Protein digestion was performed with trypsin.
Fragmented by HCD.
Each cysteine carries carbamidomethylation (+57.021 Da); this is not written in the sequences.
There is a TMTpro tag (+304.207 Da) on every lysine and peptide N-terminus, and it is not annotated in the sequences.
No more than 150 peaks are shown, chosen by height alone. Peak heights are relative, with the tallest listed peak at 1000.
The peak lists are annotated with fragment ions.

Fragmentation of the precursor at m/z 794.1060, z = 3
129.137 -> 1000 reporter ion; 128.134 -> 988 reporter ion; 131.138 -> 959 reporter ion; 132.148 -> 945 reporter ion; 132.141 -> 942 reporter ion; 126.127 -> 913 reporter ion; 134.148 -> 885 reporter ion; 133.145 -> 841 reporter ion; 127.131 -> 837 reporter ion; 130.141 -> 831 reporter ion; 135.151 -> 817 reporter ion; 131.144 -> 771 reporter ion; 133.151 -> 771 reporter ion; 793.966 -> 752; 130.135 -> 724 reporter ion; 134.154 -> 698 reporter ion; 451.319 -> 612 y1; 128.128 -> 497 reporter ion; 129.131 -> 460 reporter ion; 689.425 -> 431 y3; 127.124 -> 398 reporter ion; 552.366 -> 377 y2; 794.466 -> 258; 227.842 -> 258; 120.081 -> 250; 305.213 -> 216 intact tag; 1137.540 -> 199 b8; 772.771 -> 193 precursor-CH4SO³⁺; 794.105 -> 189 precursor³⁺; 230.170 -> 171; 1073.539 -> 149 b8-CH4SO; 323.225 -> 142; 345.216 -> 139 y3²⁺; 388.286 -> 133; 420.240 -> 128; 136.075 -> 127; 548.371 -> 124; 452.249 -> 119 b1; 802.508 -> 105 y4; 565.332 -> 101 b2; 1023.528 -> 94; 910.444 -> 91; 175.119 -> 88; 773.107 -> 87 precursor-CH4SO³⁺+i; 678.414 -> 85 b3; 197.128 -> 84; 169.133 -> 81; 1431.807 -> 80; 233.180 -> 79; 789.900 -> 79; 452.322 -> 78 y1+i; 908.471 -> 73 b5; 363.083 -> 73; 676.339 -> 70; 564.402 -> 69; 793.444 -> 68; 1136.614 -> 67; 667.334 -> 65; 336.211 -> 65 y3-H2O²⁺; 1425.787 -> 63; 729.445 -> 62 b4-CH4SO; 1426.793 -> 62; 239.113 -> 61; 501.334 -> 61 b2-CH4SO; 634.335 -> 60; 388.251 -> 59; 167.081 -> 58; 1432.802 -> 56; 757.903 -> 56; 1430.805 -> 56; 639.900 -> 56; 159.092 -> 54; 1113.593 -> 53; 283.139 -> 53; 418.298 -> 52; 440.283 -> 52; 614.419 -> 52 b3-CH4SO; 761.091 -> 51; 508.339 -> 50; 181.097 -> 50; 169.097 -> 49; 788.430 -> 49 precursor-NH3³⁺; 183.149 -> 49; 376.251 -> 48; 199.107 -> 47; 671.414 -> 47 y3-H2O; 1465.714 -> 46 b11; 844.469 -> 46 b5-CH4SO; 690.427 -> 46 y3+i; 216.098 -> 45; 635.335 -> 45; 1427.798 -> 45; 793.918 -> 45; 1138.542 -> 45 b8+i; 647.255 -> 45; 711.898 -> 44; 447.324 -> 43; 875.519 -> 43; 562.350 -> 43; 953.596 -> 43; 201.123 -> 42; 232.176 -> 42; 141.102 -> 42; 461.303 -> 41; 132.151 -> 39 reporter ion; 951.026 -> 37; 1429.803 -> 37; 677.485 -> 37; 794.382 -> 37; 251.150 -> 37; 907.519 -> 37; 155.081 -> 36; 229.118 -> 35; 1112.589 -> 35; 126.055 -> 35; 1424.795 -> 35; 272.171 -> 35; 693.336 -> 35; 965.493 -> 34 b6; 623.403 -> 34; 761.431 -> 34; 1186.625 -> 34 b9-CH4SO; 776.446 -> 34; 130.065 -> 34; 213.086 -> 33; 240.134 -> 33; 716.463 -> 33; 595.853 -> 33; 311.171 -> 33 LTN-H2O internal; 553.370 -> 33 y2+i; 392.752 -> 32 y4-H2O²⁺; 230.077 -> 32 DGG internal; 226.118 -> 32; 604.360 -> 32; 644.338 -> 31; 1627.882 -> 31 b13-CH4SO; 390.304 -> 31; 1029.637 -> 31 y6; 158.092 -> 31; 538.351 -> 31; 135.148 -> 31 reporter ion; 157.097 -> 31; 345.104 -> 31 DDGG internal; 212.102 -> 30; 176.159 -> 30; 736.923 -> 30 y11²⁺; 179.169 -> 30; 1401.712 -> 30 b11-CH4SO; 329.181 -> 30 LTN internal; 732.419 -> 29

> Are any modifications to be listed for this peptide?
Yes; oxidation on M1.

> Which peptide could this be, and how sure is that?
M(ox)ILDDGGDLTNLIHTK
Certainty: 0.99
Other possibilities: -

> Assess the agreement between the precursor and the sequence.
The calculated m/z is 794.1061, so the error is -0.1 ppm.